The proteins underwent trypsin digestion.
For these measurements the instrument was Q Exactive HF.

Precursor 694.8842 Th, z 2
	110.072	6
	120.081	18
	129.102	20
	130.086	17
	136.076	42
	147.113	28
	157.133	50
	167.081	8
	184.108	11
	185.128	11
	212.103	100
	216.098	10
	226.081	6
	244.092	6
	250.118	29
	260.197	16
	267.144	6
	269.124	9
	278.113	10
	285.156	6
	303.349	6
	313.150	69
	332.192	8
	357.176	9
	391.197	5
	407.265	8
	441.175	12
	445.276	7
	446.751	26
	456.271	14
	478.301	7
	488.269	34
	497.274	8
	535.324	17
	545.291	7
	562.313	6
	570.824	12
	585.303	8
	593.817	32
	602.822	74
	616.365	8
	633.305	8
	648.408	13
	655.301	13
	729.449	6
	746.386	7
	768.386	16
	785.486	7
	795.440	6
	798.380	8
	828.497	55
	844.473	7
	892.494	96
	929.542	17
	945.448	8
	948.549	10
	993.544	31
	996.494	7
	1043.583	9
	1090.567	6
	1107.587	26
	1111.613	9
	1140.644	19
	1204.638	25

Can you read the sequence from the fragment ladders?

Given a precursor m/z of 694.8842 and a charge of 2+, the neutral mass equals 1387.754 Da.

y ladder, read from the C-terminal end, beginning with water plus a proton (19.018):
y1 147.113: +128.095 = K
y2 260.197: +113.084 = L/I
y3 407.265: +147.068 = F
y4 478.301: +71.036 = A
y5 535.324: +57.023 = G
y6 648.408: +113.084 = L/I
y7 795.440: +147.032 = M(+15.99)
y8 892.494: +97.054 = P
y9 993.544: +101.050 = T
y10 1107.587: +114.043 = N
y11 1204.638: +97.051 = P
From the last y ion to the intact peptide (MH+): 184.12 = perhaps A + L/I (order unknown)

b ladder, read from the N-terminal end, beginning with a proton (1.007):
b2 185.128: +184.121 = perhaps A + L/I (order unknown)
b? 497.274: +312.146 = unidentified residues

These steps get as far as [gap 184.121]PNTPM[Oxidation]LGAFLK, leaving the gaps open. Each L may be isoleucine.

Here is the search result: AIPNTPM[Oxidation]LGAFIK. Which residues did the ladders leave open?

AI accounts for the 184.121 gap (calc. 184.121).
Calculated mass 1387.753 Da; observed 1387.754 Da.

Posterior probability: 99%
Labelled peaks: 120.081 is F immonium; 129.102 is y1-H2O; 130.086 is y1-NH3; 147.113 is y1; 157.133 is a2; 184.108 is int. PN-CO; 185.128 is b2; 212.103 is int. PN; 216.098 is int. NT; 260.197 is y2; 313.150 is int. PNT; 407.265 is y3; 446.751 is y8++; 478.301 is y4; 488.269 is y9-H2O++; 497.274 is b5; 535.324 is y5; 545.291 is y10-H2O++; 570.824 is y11-CH4SO++; 593.817 is y11-H2O++; 602.822 is y11++; 633.305 is int. PM[Oxidation]LGAF; 648.408 is y6; 795.440 is y7; 828.497 is y8-CH4SO; 892.494 is y8; 929.542 is y9-CH4SO; 993.544 is y9; 1043.583 is y10-CH4SO; 1090.567 is y10-NH3; 1107.587 is y10; 1140.644 is y11-CH4SO; 1204.638 is y11